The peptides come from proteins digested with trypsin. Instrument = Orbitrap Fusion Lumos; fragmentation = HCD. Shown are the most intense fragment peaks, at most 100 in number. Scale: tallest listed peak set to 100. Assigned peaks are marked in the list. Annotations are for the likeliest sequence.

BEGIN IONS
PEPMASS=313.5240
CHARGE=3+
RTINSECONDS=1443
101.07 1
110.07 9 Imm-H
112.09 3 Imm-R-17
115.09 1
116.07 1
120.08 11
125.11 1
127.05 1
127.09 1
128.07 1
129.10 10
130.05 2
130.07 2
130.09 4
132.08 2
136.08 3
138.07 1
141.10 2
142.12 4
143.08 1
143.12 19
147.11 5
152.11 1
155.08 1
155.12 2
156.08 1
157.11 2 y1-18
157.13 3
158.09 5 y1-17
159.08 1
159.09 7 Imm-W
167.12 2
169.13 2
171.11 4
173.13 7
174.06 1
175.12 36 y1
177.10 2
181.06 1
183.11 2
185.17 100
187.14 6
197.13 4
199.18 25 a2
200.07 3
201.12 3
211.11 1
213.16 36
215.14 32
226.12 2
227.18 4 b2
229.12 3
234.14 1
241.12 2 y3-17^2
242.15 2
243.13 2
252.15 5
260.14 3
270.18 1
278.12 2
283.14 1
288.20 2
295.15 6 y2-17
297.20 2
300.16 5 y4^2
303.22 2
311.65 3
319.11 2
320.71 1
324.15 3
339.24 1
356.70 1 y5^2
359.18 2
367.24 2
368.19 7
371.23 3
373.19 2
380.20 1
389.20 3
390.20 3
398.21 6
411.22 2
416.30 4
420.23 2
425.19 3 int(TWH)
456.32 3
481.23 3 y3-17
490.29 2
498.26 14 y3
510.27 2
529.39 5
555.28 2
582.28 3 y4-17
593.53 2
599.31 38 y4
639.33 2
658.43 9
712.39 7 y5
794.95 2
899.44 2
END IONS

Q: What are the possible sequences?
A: IIITWHR (0.90)

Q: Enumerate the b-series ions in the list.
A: b2.

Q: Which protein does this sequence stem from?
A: Insulin-like growth factor 1 receptor (IGF1R, P08069), residues 505 to 511.